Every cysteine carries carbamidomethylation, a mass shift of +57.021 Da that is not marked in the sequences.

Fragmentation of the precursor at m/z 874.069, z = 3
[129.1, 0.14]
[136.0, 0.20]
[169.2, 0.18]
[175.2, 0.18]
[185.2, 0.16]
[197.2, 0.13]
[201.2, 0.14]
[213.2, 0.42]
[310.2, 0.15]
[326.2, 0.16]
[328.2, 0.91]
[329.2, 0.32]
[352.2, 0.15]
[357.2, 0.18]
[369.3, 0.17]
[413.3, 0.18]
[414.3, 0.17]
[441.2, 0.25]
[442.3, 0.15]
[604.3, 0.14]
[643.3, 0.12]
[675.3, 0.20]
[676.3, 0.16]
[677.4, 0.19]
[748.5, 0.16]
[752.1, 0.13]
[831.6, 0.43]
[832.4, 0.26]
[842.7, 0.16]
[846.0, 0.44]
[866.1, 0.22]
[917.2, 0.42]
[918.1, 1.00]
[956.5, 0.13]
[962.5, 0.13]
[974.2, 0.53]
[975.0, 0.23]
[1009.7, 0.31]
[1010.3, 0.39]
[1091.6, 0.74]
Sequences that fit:
1. DPDIYAIGDCASCARPEGGFVPPR (90%)
PTMs: only the fixed ones | Chemical formula: C112H170N32O37S2 | Calculated mass: 2619.1846 Da | Intensity explained: 31% | Bonds covered: 8 of 23 | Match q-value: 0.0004 | Neutral mass: 2619.185 Da | Residues the ladder does not order: D1-P2, G8-V21
Ions assigned:
- y1, 175.2
- y3, 369.3
- y17 2+, 917.2
- b2, 213.2
- b3, 328.2
- b4, 441.2
- b5, 604.3
- b6, 675.3
- y3-NH3, 352.2
- a4, 413.3
- a2 or y3 2+, 185.2
- imm(Y), 136.0

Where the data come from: Organism: Salmonella phage SPN3US. Digestion was done with trypsin. The data come from Orbitrap Fusion Lumos. Expect fragment mass errors of up to 0.5 m/z.